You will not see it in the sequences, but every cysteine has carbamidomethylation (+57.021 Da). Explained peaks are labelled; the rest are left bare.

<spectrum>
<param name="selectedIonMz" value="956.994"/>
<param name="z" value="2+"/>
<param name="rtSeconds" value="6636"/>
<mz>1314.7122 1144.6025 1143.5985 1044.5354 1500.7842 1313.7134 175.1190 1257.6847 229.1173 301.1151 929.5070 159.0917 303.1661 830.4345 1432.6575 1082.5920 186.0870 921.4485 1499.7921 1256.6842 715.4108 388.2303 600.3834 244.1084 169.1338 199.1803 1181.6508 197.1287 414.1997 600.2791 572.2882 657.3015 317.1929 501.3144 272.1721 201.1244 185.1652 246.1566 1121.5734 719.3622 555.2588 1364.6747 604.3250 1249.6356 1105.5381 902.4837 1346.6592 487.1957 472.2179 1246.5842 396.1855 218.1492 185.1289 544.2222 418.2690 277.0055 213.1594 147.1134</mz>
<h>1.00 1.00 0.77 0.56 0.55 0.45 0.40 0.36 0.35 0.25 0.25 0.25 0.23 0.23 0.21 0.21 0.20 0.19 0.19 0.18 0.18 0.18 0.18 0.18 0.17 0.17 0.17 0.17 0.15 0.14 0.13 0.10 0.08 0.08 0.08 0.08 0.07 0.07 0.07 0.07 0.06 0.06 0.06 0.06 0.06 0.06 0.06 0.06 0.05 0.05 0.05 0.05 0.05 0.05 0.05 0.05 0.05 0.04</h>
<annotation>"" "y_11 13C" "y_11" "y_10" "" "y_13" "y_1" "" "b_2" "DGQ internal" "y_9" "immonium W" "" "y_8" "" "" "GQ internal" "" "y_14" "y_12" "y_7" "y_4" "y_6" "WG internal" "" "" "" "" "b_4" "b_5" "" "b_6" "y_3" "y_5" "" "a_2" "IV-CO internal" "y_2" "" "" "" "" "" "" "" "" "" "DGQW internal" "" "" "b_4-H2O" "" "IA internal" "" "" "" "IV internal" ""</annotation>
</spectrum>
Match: LDGQWGIVDVDDVIAAAR (prob. 99%)
Modified residues: none; Matched intensity: 60%; Bond coverage: 15 of 17; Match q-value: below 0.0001; Measured neutral mass: 1911.973 Da; Order not fixed by the main ion series: L1-D2, G3-Q4

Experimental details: Organism(s): Microbacterium sp. Conditions of this sample: strain: HG3. Cleaved with trypsin. Source instrument: Q Exactive HF.